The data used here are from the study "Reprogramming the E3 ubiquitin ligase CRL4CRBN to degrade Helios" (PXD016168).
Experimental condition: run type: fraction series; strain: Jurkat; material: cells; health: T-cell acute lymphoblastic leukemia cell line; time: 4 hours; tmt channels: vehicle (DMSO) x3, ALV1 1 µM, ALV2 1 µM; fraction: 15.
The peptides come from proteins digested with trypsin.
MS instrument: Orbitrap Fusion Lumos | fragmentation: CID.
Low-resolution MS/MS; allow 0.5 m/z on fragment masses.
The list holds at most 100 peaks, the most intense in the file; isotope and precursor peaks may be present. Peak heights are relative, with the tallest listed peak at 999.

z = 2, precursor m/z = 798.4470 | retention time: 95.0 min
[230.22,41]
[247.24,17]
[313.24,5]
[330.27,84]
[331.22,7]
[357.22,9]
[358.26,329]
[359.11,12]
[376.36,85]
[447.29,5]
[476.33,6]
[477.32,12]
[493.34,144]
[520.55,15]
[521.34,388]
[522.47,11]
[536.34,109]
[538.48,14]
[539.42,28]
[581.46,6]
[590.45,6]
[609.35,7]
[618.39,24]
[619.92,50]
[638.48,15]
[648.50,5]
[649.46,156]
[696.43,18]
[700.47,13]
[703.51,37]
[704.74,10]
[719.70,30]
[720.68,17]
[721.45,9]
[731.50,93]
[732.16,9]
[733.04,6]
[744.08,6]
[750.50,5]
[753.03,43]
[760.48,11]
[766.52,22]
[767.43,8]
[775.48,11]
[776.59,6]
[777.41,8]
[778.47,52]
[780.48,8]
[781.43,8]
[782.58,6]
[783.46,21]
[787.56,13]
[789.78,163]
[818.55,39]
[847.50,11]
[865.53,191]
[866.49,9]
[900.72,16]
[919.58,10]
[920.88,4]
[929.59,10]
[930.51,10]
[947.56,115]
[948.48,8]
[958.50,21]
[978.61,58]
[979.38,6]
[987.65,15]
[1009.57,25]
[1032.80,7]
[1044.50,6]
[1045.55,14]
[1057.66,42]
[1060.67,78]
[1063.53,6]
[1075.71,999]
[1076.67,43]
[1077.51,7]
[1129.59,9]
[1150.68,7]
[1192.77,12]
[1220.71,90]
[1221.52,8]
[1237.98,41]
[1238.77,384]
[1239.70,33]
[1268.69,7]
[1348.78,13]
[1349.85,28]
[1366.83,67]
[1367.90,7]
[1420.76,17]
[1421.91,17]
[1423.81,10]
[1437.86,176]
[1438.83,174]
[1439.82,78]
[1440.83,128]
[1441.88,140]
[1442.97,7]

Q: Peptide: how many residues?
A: Its length is 9 residues.

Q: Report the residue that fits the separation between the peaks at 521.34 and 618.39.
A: Here the gap is 97.05, a match for proline (P) with its residue mass of 97.05.

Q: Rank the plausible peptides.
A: [TMT6plex]-QYPISELC[Carbamidomethyl]K[TMT6plex] (prob. 0.99)

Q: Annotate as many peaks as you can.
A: a1+ 330.27, b1+ 358.26, b1+ isotope 359.11, y1+ 376.36, a2+ 493.34, b2+ 521.34, b2+ isotope 522.47, y2+ 536.34, b3+ 618.39, y8++ 619.92, y3+ 649.46, a4+ 703.51, b4+ 731.50, y4+ 778.47, prec-H2O++ 789.78, b5+ 818.55, y5+ 865.53, y5+ isotope 866.49, b6+ 947.56, b6+ isotope 948.48, y6+ 978.61, y7-H2O+ 1057.66, b7+ 1060.67, y7+ 1075.71, y7+ isotope 1076.67, b8+ 1220.71, b8+ isotope 1221.52, y8+ 1238.77, y8+ isotope 1239.70

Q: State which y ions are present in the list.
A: y1, y2, y3, y4, y5, y6, y7 and y8.

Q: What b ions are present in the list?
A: b1, b2, b3, b4, b5, b6, b7 and b8.

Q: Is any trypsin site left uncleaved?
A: No, none.